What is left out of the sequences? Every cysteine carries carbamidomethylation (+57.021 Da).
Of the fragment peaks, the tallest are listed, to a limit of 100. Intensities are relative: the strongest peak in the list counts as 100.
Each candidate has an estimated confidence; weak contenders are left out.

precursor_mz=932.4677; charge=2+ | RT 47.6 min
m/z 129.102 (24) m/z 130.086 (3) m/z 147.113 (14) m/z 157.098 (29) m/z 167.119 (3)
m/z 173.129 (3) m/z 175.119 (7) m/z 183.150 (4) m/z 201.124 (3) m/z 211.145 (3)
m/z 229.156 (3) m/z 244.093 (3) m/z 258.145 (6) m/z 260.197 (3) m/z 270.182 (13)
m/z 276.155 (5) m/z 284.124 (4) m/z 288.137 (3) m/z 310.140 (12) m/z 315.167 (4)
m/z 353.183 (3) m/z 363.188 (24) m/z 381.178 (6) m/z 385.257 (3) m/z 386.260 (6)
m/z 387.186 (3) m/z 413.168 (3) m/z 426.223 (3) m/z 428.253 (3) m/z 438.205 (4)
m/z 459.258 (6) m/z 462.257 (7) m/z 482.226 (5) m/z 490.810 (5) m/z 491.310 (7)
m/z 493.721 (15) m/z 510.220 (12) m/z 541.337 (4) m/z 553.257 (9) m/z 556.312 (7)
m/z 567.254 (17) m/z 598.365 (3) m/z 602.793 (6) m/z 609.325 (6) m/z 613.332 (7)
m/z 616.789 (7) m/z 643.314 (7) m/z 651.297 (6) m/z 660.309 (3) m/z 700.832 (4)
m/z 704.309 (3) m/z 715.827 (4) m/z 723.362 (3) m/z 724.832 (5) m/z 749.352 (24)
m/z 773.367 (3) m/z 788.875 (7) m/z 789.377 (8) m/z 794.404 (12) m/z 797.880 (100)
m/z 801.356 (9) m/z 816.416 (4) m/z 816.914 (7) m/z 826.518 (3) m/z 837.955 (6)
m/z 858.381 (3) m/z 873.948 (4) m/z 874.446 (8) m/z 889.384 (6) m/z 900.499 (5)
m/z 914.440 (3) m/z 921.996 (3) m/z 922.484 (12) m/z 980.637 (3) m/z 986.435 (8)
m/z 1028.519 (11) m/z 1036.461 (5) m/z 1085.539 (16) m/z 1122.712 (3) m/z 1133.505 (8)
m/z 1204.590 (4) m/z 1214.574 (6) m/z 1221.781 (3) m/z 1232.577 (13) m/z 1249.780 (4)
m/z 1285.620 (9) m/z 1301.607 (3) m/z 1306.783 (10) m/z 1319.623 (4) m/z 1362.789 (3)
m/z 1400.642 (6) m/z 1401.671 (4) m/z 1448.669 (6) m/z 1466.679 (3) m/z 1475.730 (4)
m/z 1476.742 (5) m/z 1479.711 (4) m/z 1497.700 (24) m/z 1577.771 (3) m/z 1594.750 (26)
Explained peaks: 147.113 [y1] | 276.155 [y2] | 363.188 [y3] | 462.257 [y4] | 609.325 [y5] | 794.404 [y7] | 1028.519 [y9] | 1085.539 [y10] | 1214.574 [y11] | 1285.620 [y12] | 643.314 [y12 2+] | 1400.642 [y13] | 700.832 [y13 2+] | 1497.700 [y14] | 749.352 [y14 2+] | 1594.750 [y15] | 797.880 [y15 2+] | 157.098 [b1] | 270.182 [b2] | 130.086 [y1-NH3] | 258.145 [y2-H2O] | 914.440 [y8-NH3] | 788.875 [y15-H2O 2+] | 129.102 [a1] | 183.150 [int LP-CO] | 211.145 [int LP] | 284.124 [int PDA] | 310.140 [int PPD] | 381.178 [int PPDA] | 413.168 [int PDAE] | 510.220 [int PPDAE] | 789.377 [y15-H2O 2+ 13C]
Likeliest peptide: (carb)-LLPPDAEGPHGQFVSEK
Confidence in the match: 99%
Theoretical neutral mass: 1862.9163 Da; Mass error: +2.5 ppm; Matched intensity: 55%; Protein: Carbonyl reductase [NADPH] 1 (CBR1, P16152); Location: 256-272; Precursor neutral mass: 1862.921 Da; Order not shown by the fragments: P9-H10, G11-Q12

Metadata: The sample originates from Homo sapiens. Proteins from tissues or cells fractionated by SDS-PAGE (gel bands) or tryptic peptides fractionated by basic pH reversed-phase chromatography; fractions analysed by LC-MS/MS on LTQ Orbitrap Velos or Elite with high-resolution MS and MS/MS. The sample: clinical group: histologically normal; time: adult; material: monocytes; extract: basic reversed-phase peptide fractionation; method: basic reversed-phase fractionation, LTQ Orbitrap Elite; fraction: 06. Note that fragmentation was by HCD.